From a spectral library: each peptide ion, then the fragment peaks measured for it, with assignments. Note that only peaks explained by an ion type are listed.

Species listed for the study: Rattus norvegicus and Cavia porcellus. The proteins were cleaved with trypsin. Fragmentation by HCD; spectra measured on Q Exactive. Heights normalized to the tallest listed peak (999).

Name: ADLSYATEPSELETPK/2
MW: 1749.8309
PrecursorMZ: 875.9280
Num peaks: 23
129.103 176 y1-H2O
136.076 999 Y immonium
147.113 146 y1
159.077 115 a2
187.072 162 b2
226.155 81 y2-H2O
244.166 320 y2
296.125 167 internal-EPS-H2O
300.158 143 b3
304.131 158 internal-SYA-H2O
314.136 256 internal-EPS
322.141 163 internal-SYA
345.215 224 y3
369.179 206 b4-H2O
427.219 182 internal-PSEL
556.263 190 internal-PSELE
587.344 143 y5
657.310 192 internal-PSELET
882.460 113 y8-H2O
900.471 563 y8
1029.517 101 y9
1130.560 151 y10
1201.604 154 y11
Assignment confidence: 99%

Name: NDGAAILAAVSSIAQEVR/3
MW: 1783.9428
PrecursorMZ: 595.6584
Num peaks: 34
143.119 157 internal-AV-CO
157.134 151 internal-AI-CO
158.093 139 y1-NH3
171.114 102 internal-AV
173.129 182 internal-SI-CO
175.120 738 y1
185.129 211 internal-AI
199.181 212 internal-IL-CO
200.104 146 internal-AQ
201.124 230 internal-SI
227.176 137 internal-IL
229.118 112 internal-EV
230.078 277 b2
256.167 115 internal-AAI
274.188 407 y2
287.100 178 b3
358.136 106 b4
412.145 112 b5-NH3
429.175 403 b5
514.266 158 y4-NH3
525.234 159 b6-NH3
531.292 338 y4
542.259 178 b6
602.328 999 y5
638.318 172 b7-NH3
655.341 152 b7
709.354 171 b8-NH3
715.414 349 y6
726.379 110 b8
797.424 105 b9
802.445 430 y7
889.477 911 y8
988.548 184 y9
1059.588 135 y10
Assignment confidence: 99%

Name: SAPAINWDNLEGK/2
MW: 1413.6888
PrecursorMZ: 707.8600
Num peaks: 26
102.056 311 E immonium
129.103 999 y1-H2O
130.087 390 y1-NH3
131.082 435 a2
147.113 418 y1
159.077 209 b2
159.092 283 W immonium
186.124 271 y2-H2O
187.108 119 y2-NH3
204.135 551 y2
228.135 313 a3
238.119 167 b3-H2O
240.135 125 internal-APA
256.130 256 b3
282.182 278 internal-PAI
299.173 133 a4
315.168 300 y3-H2O
327.168 209 b4
333.179 191 y3
396.229 152 internal-PAIN
416.157 116 internal-NWD
560.306 252 y5
675.333 283 y6
861.407 244 y7
975.453 355 y8
1088.543 180 y9
Assignment confidence: 99%

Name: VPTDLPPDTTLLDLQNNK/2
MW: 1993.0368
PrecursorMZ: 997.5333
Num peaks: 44
147.113 46 y1
169.134 121 a2
171.113 54 internal-PT-CO
197.129 141 b2
199.108 97 internal-PT
201.124 49 internal-DL-CO
213.088 47 internal-PD
229.119 54 internal-DL
242.150 51 internal-LQ
244.130 54 y2-NH3
261.157 107 y2
296.125 276 internal-PTD-H2O
298.177 48 b3
310.141 121 internal-PPD
314.136 999 internal-PTD
358.175 72 y3-NH3
375.200 118 y3
395.194 105 b4-H2O
411.188 132 internal-PPDT
413.204 576 b4
427.220 372 internal-PTDL
485.250 53 y4-H2O
486.232 70 y4-NH3
498.294 492 a5
503.260 60 y4
512.239 61 internal-PPDTT
524.273 43 internal-PTDLP
526.290 142 b5
616.343 229 y5
625.322 123 internal-PPDTTL
726.380 55 y13-NH3^2
731.371 140 y6
734.887 227 y13^2
835.423 75 b8
844.455 120 y7
957.541 61 y8
1058.595 54 y9
1159.637 76 y10
1274.664 53 y11
1354.699 43 y12-NH3
1371.718 148 y12
1450.753 45 y13-H2O
1451.748 99 y13-NH3
1468.770 360 y13
Assignment confidence: 99%